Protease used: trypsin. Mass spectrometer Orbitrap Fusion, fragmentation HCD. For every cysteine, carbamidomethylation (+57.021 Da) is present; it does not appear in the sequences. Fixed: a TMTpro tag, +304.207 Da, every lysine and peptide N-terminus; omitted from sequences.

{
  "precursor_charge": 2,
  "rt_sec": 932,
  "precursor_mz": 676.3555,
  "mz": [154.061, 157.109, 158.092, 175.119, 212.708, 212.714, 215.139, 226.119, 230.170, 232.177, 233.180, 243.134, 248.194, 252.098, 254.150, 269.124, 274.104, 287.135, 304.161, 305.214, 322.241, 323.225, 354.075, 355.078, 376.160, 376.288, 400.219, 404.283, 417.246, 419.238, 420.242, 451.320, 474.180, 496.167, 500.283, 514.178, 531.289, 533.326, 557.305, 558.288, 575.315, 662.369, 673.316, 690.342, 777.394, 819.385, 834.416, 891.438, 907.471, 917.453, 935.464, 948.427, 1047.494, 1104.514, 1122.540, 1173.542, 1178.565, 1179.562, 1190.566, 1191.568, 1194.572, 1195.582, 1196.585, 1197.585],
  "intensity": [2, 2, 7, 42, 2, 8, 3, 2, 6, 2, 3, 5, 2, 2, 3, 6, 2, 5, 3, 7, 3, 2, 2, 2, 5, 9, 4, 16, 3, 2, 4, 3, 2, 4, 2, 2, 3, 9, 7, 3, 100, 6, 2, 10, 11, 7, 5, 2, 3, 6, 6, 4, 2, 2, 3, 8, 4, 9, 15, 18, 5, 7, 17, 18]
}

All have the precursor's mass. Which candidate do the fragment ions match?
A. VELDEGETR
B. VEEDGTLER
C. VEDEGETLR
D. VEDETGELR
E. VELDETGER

B (VEEDGTLER). b and y ions that find a matching peak: 5 for A, 13 for B, 8 for C, 9 for D and 6 for E.

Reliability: confident
Fragment matches: y1-18 157.109, y1-17 158.092, y1 175.119, int(TL) 215.139, int(LE) 243.134, int(DGT) 274.104, y2-17 287.135, y2 304.161, tag ion 305.214, a1 376.288, y3-17 400.219, b1 404.283, y3 417.246, y4-18 500.283, b2 533.326, y5-18 557.305, y5-17 558.288, y5 575.315, b3 662.369, y6-17 673.316, y6 690.342, b4 777.394, y7 819.385, b5 834.416, a6 907.471, b6-18 917.453, b6 935.464, y8 948.427